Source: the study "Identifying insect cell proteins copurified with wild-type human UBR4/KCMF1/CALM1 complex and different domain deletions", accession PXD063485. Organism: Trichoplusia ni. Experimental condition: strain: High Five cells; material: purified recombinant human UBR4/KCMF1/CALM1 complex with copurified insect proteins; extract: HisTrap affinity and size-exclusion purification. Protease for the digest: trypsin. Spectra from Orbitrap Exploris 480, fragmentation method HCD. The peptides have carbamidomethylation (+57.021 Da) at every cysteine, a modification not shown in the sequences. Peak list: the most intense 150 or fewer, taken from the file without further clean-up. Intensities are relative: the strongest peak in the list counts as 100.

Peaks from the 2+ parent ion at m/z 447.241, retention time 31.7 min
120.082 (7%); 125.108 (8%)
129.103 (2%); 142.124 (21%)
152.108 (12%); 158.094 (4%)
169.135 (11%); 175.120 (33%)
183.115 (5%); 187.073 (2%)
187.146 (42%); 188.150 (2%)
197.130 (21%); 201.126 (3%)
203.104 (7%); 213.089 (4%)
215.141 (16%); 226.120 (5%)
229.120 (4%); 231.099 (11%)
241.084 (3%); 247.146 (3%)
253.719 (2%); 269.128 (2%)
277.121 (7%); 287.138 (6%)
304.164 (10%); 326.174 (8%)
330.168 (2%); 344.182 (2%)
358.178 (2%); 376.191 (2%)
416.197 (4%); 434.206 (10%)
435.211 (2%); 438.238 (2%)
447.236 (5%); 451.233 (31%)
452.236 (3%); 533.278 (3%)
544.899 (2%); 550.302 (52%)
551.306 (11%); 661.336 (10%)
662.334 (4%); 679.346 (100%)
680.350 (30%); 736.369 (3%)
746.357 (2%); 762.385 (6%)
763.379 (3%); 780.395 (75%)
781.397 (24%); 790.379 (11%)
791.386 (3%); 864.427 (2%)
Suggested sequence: LTEVFER (99%)
Molecular formula: C40H64N10O13
Calculated mass: 892.4654 Da
Intensity explained: 84%
Source protein: Protein PRRC2C-like (LOC113493000, A0A7E5VE28)
Residues: 726-732
Species: Trichoplusia ni
Measured neutral mass: 892.467 Da
Order taken from the database: none
Interpreted peaks: 175.120 (y1 +R), 304.164 (y2 +E), 451.233 (y3 +F), 550.302 (y4 +V), 679.346 (y5 +E), 780.395 (y6 +T), 215.141 (b2 +LT), 344.182 (b3 +E), 158.094 (y1-NH3), 287.138 (y2-NH3), 434.206 (y3-NH3), 533.278 (y4-NH3), 661.336 (y5-H2O), 762.385 (y6-H2O), 197.130 (b2-H2O), 326.174 (b3-H2O), 187.146 (a2), 438.238 (prec-H2O^2), 201.126 (internal EV-CO), 203.104 (internal TE-CO), 213.089 (internal TE-H2O), 229.120 (internal EV), 231.099 (internal TE), 247.146 (internal VF), 277.121 (internal FE), 330.168 (internal TEV), 358.178 (internal EVF-H2O), 376.191 (internal EVF), 120.082 (F immonium), 188.150 (a2+i), 435.211 (y3-NH3+i), 452.236 (y3+i), 551.306 (y4+i), 662.334 (y5-H2O+i), 680.350 (y5+i), 781.397 (y6+i)